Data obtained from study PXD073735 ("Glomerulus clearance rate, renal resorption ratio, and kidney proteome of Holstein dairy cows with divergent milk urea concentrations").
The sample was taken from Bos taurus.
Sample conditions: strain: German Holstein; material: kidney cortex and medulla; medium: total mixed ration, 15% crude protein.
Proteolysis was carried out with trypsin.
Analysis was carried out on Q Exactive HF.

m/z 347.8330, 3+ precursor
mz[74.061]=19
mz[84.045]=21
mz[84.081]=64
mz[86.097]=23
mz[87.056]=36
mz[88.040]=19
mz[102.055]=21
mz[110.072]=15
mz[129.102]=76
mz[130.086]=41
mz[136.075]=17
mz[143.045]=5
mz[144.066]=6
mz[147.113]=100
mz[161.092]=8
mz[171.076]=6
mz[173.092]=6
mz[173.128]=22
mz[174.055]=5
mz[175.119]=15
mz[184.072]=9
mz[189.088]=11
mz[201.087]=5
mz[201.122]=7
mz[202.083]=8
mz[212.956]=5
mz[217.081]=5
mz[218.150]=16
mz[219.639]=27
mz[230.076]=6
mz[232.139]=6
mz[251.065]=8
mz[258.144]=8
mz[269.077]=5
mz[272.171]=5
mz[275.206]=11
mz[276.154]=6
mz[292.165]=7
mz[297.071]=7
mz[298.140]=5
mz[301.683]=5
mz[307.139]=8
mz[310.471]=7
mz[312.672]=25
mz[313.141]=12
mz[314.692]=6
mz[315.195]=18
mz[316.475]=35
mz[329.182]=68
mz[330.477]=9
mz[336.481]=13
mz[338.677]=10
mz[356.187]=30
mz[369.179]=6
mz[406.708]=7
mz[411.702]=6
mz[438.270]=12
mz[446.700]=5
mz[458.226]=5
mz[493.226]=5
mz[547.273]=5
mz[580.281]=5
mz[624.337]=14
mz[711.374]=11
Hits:
- NDTSGEYKK, probability 99%
Mods: none
Chemical formula: C43H68N12O18
Cleavages seen: 6 of 8
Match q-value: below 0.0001
Protein: Annexin A6 (ANXA6, P79134)
Species: Bos taurus
Neutral mass: 1040.477 Da
Peak labels:
y1: 147.11
y1-18: 129.10
immonium K-17: 84.08
y1-17: 130.09
a1: 87.06
y6^2: 356.19
y3^2: 219.64
y5^2: 312.67
immonium E-18: 84.05
immonium E: 102.06
y1^2: 74.06
immonium D: 88.04
immonium Y: 136.08
y5: 624.34
y3: 438.27
y6: 711.37
y2: 275.21
a2: 202.08
y7^2: 406.71
b2: 230.08